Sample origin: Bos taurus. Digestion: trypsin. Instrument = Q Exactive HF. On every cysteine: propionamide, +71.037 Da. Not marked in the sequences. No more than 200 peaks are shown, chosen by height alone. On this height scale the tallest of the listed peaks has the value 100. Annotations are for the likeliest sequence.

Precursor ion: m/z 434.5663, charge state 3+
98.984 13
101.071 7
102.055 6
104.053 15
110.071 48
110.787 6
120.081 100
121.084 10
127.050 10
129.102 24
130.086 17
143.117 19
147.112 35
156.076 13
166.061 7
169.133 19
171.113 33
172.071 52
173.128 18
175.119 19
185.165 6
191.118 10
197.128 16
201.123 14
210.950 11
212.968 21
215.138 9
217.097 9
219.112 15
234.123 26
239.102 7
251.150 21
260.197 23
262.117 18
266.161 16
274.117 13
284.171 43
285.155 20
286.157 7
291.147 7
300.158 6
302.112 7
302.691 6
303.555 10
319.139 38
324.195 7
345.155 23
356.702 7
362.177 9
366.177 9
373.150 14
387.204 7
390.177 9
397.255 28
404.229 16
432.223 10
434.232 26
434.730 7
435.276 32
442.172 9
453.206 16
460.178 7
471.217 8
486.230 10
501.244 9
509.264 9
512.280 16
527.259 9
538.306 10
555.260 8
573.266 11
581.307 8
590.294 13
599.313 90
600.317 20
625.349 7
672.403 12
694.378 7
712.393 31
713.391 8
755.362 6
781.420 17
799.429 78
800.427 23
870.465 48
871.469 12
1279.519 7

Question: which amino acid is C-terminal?
Lysine (K)

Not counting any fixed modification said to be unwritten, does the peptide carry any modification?
Modifications to report: none.

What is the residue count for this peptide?
Residue count: 12.

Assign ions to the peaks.
110.07: imm(H), 120.08: imm(F), 121.08: imm(F) isotope, 129.10: y1-H2O, 130.09: y1-NH3, 143.12: a2, 147.11: y1, 171.11: b2, 172.07: int. GN, 173.13: int. SL-CO, 191.12: int. FA-CO, 201.12: int. SL, 219.11: int. FA, 234.12: int. NF-CO, 251.15: int. LH, 262.12: int. NF, 266.16: y2-H2O, 284.17: y2, 285.16: b3, 286.16: b3 isotope, 300.16: y5^2, 319.14: int. GNF, 356.70: y6^2, 366.18: int. DLH, 390.18: int. GNFA, 397.26: y3, 404.23: a4, 432.22: b4, 453.21: int. SDLH, 486.23: b5-NH3, 509.26: y9^2, 512.28: y4, 573.27: b6-NH3, 581.31: y5-H2O, 590.29: b6, 599.31: y5, 600.32: y5 isotope, 694.38: y6-H2O, 712.39: y6, 713.39: y6 isotope, 781.42: y7-H2O, 799.43: y7, 800.43: y7 isotope, 870.47: y8, 871.47: y8 isotope

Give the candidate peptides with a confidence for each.
LGNFASLSDLHK, probability 99%

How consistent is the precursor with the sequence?
The mass error is -0.4 ppm, as the calculated m/z is 434.5665.